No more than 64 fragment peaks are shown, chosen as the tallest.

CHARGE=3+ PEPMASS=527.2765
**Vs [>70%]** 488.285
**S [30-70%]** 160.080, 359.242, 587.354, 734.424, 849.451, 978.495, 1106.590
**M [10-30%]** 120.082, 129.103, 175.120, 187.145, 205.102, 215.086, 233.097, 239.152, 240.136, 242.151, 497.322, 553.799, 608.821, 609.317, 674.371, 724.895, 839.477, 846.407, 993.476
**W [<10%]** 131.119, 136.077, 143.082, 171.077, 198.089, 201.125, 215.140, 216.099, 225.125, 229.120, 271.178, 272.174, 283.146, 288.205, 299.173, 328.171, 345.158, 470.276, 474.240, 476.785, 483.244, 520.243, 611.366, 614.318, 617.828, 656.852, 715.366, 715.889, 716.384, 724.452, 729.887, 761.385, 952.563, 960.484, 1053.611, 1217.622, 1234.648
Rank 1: MTLQKEDFVEAIR
Reliability: 99%
Competing matches: none
PTMs: none
Explained intensity: 74%
Backbone bonds with an ion: 12 of 12
Protein's organism: Kuenenia stuttgartiensis
Observed mass: 1578.808 Da
Order not shown by the fragments: none
What each peak is:
120.082: imm(F)
175.120: y1
187.145: internal-TL-CO
201.125: internal-VE-CO
205.102: a2
215.086: b2-H2O
215.140: internal-TL
229.120: internal-VE
233.097: b2
242.151: internal-LQ
271.178: y2-NH3
288.205: y2
328.171: b3-H2O
359.242: y3
470.276: y4-H2O
474.240: b4
488.285: y4
520.243: internal-KEDF
553.799: y9^2
587.354: y5
608.821: y10-H2O^2
609.317: y10-NH3^2
617.828: y10^2
674.371: y11^2
715.889: y12-H2O^2
716.384: y12-NH3^2
724.895: y12^2
734.424: y6
846.407: b7
849.451: y7
960.484: y8-H2O
978.495: y8
993.476: b8
1106.590: y9
1217.622: y10-NH3
1234.648: y10

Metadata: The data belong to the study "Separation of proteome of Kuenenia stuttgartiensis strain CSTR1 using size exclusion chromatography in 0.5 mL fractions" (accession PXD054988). The sample was taken from Candidatus Kuenenia stuttgartensis. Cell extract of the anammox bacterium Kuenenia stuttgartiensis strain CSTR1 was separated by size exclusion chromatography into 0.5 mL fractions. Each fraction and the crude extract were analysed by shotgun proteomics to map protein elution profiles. Sample conditions: run type: fraction series; strain: CSTR1; material: cell extract; extract: size exclusion fraction F4 (0.5 mL); fraction: F4. For digestion, trypsin was used. Fragment spectra were generated by HCD and measured on Orbitrap Fusion.